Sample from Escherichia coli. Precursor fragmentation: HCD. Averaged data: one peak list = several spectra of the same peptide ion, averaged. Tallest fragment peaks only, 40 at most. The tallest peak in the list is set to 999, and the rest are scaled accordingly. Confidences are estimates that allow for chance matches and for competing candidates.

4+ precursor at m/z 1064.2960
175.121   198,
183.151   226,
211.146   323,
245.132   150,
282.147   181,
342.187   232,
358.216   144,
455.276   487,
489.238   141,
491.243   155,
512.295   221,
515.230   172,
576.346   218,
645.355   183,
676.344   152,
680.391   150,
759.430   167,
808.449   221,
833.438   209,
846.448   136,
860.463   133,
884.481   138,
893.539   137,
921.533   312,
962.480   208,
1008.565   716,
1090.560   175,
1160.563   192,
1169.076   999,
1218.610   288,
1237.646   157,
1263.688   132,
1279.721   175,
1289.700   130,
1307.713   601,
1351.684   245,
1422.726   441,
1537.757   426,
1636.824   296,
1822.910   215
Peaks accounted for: 175.121 y1+, 183.151 internal PL-CO, 211.146 internal PL, 245.132 internal LM, 342.187 internal PLM, 455.276 b4+, 491.243 y4+, 512.295 internal PLMAV, 515.230 internal PATNM, 645.355 b13-H2O++, 676.344 y11++, 680.391 b7+, 759.430 b15++, 808.449 b8+, 833.438 y7+, 860.463 b17++, 893.539 a9+, 921.533 b9+, 962.480 y8+, 1008.565 b10+, 1160.563 y20-NH3++, 1169.076 y20++, 1218.610 y21++, 1237.646 y10+, 1279.721 a13+, 1289.700 b13-H2O+, 1307.713 b13+, 1351.684 y11+, 1422.726 y12+, 1537.757 y13+, 1636.824 y14+, 1822.910 y15+
Interpretation: RAVQPGAQISPTTPLMAVVPATNMWVDANFKETQIANMR [confident, 99%]
Modifications: none
Elemental formula: C186H301N53O55S3
Calculated monoisotopic mass: 4253.1548 Da
Cleavages seen: 20 of 38
Protein: Multidrug export protein EmrA (emrA, P27303)
Position in protein: 229-267
Organism: Escherichia coli
Residues whose order the peaks leave open: R1-Q4, P5-A7, P11-T13, P14-L15, M16-A17, P20-M24, F30-K31, T33-I35, A36-M38